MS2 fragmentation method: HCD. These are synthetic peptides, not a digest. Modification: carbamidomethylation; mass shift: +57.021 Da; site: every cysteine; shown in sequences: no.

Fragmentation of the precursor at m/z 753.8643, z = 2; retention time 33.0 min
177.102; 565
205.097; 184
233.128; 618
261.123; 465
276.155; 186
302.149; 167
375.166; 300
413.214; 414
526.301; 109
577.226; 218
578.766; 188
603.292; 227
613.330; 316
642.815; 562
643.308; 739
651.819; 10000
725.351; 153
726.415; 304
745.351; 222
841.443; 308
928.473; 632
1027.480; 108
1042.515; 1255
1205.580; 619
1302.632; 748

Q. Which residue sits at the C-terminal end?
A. Lysine (K).

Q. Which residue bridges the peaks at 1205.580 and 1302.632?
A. Subtraction gives 97.052, which matches the residue mass of proline (P) (97.053).

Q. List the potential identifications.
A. GFPYNSDLSIHEK
Chance of being right: 99%

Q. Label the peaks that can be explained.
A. 177.102 = a2, 205.097 = b2, 233.128 = internal PY-CO, 261.123 = internal PY, 276.155 = y2, 302.149 = b3, 375.166 = internal PYN, 413.214 = y3, 526.301 = y4, 577.226 = internal PYNSD, 603.292 = y10++, 613.330 = y5, 642.815 = y11-H2O++, 643.308 = y11-NH3++, 651.819 = y11++, 725.351 = y12++, 726.415 = y6, 745.351 = precursor-NH3++, 841.443 = y7, 928.473 = y8, 1042.515 = y9, 1205.580 = y10, 1302.632 = y11

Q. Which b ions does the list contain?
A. b2 and b3.

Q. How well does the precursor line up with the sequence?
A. -0.7 ppm, based on a calculated m/z of 753.8648.

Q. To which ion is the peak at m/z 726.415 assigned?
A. You are looking at y6 at m/z 726.415, which corresponds to the last 6 residues (LSIHEK), charge 1+.

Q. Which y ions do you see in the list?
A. y2, y3, y4, y5, y6, y7, y8, y9, y10, y11 and y12.